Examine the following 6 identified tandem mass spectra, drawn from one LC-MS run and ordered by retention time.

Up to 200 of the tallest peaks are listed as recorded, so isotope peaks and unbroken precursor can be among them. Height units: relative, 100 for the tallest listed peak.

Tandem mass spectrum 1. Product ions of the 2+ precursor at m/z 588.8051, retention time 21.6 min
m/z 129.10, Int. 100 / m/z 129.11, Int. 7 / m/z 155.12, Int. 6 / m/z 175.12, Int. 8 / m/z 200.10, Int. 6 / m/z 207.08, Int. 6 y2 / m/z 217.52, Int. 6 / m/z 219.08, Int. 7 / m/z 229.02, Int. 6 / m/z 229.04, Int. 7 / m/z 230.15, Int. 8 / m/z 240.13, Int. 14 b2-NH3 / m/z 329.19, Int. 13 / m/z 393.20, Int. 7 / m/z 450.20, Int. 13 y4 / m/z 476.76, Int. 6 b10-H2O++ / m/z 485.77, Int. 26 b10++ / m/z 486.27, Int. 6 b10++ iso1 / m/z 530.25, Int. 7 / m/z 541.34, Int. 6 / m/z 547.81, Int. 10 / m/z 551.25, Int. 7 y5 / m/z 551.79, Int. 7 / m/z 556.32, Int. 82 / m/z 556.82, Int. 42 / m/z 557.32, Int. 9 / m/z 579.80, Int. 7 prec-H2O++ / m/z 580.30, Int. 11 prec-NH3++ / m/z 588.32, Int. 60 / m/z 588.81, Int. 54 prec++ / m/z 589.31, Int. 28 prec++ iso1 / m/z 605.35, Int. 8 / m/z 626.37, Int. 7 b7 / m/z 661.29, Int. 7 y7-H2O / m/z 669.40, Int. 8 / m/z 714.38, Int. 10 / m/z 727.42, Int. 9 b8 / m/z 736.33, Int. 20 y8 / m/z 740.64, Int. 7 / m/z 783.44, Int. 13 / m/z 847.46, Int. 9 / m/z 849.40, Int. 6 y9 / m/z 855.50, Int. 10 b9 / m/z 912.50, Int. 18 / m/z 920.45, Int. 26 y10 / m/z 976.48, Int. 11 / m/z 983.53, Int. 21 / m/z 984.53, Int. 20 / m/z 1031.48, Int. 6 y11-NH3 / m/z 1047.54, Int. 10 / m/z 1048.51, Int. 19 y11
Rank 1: KQALGGATKDMG, 99%

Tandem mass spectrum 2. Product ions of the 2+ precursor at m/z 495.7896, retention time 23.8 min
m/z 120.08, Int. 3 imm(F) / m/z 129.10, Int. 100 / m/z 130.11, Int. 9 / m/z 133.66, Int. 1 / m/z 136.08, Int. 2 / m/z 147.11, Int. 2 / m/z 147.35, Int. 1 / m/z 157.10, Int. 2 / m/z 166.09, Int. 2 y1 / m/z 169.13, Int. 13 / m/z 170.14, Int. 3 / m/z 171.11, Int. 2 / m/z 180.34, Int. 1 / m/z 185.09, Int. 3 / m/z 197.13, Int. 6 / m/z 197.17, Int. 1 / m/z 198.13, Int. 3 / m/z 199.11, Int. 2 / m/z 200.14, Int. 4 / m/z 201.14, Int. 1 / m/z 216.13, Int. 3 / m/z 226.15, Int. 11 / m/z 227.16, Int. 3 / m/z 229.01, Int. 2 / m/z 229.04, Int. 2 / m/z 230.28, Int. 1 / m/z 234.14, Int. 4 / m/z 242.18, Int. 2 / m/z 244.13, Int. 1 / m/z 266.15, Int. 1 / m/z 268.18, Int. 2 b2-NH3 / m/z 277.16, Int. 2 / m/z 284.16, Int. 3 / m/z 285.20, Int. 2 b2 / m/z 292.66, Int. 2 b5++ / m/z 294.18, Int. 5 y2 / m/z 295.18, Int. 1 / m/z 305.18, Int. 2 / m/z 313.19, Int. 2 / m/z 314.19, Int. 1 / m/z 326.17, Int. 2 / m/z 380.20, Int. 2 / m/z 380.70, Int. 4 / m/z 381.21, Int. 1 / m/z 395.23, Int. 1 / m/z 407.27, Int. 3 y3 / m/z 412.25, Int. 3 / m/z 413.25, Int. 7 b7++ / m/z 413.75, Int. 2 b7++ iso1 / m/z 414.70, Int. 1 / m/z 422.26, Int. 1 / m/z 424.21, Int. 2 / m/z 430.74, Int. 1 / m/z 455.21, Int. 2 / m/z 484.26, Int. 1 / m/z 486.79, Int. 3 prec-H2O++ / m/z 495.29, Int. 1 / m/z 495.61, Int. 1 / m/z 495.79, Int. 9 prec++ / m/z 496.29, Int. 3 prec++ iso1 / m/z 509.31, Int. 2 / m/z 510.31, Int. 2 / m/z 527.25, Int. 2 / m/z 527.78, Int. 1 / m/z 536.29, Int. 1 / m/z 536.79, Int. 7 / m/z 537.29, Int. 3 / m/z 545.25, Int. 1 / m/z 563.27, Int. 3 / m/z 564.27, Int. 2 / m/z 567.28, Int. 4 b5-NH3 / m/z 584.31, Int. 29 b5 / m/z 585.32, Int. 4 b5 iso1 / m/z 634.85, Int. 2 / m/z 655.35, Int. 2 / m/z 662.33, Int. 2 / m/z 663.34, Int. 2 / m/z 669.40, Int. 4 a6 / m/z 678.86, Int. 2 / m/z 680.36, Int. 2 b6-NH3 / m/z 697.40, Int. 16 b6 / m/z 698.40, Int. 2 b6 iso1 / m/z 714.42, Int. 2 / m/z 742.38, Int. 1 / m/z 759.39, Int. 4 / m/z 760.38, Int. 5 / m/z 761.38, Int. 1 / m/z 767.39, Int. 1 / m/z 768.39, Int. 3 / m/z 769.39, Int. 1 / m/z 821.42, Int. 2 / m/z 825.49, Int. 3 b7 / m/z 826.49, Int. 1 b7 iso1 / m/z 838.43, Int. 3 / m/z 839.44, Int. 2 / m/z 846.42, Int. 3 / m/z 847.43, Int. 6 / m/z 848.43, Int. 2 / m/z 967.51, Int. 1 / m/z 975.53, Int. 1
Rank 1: KRPSDIKF, 98%
Probably co-isolated: KSPVPKSPVEEAKS (3+, m/z 494.94): b2 216.13, y2 234.14, y3 305.18, b3 313.19, b4 412.25, y5 563.27, y6 662.33, y7 759.39, y8 846.42

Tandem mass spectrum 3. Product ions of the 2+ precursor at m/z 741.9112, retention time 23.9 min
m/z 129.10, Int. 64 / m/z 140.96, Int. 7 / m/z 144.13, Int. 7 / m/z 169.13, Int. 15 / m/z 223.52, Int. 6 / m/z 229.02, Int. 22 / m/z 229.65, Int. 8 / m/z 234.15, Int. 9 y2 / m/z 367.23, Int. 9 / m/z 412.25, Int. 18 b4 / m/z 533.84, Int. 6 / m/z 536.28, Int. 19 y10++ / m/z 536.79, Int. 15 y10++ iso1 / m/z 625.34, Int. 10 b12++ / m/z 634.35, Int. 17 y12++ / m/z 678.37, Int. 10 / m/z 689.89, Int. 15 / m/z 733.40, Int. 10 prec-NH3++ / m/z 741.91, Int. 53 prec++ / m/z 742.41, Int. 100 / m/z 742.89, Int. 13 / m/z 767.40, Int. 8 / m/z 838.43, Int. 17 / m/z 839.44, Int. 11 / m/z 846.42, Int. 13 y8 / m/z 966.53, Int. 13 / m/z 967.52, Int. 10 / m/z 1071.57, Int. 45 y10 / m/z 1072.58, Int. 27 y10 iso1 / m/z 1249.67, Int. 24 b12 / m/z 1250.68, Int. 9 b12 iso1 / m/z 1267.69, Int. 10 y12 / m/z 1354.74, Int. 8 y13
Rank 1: KSPVPKSPVEEAKS, 90%

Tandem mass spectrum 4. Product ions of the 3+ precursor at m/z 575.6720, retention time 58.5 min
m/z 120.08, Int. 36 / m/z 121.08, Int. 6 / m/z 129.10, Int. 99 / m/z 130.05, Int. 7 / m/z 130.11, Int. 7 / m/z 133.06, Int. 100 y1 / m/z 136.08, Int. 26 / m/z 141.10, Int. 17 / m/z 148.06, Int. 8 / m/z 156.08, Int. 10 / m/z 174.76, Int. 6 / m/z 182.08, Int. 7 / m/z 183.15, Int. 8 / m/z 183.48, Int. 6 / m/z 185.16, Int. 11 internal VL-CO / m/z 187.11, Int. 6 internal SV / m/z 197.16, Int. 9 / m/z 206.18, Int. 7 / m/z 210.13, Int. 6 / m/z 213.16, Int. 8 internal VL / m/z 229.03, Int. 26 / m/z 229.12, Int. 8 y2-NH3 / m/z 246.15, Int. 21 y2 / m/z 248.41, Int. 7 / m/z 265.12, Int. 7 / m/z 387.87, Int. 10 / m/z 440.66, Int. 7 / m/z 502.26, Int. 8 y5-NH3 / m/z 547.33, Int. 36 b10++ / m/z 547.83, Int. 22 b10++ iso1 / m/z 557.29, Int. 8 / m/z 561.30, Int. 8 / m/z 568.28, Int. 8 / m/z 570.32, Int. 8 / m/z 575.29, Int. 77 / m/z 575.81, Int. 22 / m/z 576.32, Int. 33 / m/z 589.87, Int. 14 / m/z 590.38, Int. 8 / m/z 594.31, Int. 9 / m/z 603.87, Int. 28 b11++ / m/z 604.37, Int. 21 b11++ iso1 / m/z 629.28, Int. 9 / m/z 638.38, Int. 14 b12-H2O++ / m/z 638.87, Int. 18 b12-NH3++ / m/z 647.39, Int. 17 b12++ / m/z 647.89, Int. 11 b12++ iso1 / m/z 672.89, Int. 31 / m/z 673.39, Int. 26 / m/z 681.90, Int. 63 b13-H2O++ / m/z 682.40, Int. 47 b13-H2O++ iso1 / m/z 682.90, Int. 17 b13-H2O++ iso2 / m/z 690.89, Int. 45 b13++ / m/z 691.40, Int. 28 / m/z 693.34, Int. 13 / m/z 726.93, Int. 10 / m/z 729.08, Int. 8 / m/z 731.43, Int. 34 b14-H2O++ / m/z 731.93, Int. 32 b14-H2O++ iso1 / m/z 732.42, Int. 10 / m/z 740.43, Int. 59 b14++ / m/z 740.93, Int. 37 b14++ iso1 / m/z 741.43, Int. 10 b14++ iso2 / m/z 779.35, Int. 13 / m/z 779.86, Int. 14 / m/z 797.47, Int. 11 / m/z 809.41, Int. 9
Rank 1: KIKARGLPDNISSVLN, 90%

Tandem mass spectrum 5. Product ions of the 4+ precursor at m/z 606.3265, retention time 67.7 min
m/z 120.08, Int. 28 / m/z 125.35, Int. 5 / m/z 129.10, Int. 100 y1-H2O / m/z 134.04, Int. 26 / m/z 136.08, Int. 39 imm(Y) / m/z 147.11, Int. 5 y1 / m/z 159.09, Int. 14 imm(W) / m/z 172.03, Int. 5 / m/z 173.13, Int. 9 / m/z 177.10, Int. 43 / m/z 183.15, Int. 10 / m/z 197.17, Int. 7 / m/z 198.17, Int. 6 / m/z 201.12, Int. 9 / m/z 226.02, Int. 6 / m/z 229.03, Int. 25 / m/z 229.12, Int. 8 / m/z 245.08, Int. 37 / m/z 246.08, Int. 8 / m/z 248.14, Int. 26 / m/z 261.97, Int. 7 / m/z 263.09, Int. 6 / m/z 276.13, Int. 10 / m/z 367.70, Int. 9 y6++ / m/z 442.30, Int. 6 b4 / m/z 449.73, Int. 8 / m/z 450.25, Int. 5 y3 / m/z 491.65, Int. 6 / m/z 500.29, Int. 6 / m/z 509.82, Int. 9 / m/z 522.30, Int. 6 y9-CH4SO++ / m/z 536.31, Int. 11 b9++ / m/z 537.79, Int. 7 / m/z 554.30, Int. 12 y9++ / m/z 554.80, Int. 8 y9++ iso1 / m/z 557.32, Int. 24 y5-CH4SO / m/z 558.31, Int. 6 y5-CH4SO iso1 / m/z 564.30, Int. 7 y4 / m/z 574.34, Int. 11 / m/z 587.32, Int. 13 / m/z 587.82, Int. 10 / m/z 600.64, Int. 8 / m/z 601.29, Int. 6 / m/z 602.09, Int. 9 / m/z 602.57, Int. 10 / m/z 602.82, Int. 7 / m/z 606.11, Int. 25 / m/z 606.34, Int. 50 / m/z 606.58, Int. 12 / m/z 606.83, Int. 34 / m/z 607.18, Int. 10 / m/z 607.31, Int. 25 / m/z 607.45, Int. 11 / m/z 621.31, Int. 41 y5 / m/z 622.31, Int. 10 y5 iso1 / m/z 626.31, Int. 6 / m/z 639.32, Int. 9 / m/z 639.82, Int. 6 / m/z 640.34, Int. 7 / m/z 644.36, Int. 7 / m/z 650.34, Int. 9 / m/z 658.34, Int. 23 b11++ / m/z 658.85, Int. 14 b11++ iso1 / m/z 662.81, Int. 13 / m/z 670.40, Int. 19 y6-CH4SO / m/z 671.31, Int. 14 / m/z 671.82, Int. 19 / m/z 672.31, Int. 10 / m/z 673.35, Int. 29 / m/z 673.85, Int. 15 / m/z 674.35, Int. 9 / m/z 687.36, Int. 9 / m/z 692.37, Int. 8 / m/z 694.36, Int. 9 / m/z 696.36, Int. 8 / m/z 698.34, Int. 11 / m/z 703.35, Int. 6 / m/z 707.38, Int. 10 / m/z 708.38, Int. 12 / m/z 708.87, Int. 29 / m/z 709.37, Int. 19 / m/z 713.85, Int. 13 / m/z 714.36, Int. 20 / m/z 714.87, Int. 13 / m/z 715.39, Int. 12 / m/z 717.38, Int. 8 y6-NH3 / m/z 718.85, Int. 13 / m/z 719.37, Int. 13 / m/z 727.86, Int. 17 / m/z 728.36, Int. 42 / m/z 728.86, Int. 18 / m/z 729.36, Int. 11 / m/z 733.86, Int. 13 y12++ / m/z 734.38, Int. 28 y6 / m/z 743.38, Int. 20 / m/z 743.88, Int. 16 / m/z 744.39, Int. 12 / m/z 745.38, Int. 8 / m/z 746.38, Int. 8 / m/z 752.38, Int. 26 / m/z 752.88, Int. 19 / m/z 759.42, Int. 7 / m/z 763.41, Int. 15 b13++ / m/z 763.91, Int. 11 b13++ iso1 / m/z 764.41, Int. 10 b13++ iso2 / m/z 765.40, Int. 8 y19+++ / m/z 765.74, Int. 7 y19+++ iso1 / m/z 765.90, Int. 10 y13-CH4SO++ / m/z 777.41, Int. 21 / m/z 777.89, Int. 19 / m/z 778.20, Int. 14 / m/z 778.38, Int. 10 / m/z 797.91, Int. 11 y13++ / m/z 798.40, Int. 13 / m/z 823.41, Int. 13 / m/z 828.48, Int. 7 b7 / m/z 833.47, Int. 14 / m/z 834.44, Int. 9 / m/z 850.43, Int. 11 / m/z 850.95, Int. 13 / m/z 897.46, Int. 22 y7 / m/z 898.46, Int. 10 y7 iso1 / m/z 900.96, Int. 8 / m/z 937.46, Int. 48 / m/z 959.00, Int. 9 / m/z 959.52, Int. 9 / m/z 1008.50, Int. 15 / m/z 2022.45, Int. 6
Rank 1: KLTVSWLKDDEPLYIGNRM(+15.99)K, 99%

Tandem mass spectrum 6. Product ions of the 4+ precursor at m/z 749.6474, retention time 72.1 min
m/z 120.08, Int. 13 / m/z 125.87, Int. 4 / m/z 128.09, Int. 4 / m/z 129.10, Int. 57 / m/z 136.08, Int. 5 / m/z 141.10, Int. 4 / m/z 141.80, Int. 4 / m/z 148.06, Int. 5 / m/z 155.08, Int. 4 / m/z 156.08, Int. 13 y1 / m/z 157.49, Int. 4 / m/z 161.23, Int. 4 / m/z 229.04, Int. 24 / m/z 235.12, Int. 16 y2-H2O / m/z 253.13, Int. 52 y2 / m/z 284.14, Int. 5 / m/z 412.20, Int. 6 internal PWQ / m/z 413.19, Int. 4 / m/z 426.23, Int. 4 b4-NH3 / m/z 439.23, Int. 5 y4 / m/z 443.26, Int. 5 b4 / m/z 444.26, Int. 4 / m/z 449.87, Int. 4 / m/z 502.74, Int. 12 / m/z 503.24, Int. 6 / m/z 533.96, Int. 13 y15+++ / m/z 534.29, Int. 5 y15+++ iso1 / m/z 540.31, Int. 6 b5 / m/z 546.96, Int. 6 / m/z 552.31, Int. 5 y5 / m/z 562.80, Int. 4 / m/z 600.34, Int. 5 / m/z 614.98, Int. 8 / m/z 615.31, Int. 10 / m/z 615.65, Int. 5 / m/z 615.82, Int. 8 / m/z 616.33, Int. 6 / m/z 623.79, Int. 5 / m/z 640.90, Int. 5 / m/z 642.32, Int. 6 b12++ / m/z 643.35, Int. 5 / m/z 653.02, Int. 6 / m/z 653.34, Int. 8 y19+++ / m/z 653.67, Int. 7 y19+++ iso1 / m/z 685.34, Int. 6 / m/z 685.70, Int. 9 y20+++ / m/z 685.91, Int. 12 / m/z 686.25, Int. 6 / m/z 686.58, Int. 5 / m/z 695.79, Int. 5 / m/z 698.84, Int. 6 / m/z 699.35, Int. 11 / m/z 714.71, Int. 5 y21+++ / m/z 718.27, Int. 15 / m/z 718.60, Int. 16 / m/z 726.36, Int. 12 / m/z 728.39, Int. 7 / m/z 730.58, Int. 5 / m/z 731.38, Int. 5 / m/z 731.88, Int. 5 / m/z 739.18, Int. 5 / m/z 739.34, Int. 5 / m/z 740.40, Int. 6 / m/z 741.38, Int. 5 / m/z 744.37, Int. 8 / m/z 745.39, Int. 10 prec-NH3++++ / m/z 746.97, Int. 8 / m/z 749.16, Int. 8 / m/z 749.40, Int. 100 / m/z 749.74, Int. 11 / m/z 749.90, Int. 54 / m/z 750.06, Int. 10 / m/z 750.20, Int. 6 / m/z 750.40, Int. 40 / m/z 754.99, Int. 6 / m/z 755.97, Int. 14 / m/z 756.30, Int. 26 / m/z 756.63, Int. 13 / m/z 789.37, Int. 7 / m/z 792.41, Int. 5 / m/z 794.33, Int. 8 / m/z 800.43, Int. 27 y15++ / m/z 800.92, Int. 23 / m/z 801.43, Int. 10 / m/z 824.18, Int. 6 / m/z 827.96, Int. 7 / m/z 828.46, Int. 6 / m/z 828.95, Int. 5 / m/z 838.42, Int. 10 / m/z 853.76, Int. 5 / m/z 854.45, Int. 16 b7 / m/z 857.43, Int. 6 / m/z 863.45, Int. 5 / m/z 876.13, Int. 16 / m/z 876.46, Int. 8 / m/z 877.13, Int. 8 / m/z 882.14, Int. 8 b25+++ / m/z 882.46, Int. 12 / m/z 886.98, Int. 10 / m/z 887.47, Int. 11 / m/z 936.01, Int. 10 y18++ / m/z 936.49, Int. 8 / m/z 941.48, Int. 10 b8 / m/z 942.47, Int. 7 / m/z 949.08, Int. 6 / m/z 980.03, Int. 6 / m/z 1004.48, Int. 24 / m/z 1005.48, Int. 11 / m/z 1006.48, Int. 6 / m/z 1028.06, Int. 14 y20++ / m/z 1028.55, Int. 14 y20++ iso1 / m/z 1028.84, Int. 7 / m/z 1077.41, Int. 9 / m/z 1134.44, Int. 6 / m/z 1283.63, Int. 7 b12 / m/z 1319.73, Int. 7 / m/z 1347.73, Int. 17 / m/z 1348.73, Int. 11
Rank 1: KISNPWQSPSGTLPALRTSHGEVISVPH, 90%

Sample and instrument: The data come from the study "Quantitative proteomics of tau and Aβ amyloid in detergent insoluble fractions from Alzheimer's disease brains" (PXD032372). The sample is from Homo sapiens. Recorded for this sample: material: frontal cortex; clinical group: Alzheimer's disease. Digestion enzyme: Lys-N. How were the spectra acquired? On Orbitrap Eclipse, using HCD.